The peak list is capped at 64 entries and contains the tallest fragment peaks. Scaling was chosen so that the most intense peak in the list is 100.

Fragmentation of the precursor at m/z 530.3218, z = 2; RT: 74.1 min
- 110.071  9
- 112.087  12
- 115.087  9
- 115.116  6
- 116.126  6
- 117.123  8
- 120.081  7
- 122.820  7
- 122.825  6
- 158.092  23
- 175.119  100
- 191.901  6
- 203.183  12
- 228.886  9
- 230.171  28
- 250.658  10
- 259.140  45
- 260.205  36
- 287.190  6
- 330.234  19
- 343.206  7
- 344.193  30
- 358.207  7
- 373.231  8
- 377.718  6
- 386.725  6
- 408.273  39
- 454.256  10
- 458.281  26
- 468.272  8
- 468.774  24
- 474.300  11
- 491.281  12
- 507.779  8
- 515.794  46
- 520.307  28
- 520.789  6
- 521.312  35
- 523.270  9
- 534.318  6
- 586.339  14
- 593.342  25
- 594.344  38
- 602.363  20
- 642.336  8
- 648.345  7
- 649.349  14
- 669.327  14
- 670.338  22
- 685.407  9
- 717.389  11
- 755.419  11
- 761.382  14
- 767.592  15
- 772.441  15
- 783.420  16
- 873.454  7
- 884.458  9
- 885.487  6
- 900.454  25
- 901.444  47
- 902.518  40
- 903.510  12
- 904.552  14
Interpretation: (+229.16)-IDQVSLR [firm]
Elemental formula: C43[13C]4H83N12[15N]O14; Mass error: +0.3 ppm; Backbone bonds with an ion: 6 of 6; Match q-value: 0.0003; Precursor neutral mass: 1058.629 Da; Stretches of unproven order: none
Assigned peaks: 175.12 y1 | 521.31 precursor-H2O^2+ | 230.17 whole tag | 458.28 b2 | 158.09 y1-NH3 | 602.36 y5 | 772.44 b5 | 586.34 b3 | 112.09 R-NH3 immonium | 755.42 b5-NH3 | 717.39 y6 | 474.30 y4 | 685.41 b4 | 358.21 y3-NH3

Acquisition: Taxonomy: Lacticaseibacillus rhamnosus. Sample details: strain: BS-Pro-8 (KCTC 15876BP); material: bacterial vesicles (extracellular vesicles and cell-derived vesicles, pooled); method: TMT 6-plex, nano-LC C18, Orbitrap Exploris 480; tmt channels: extracellular vesicles and cell-derived vesicles. Protease used: trypsin. Which fragmentation method? HCD.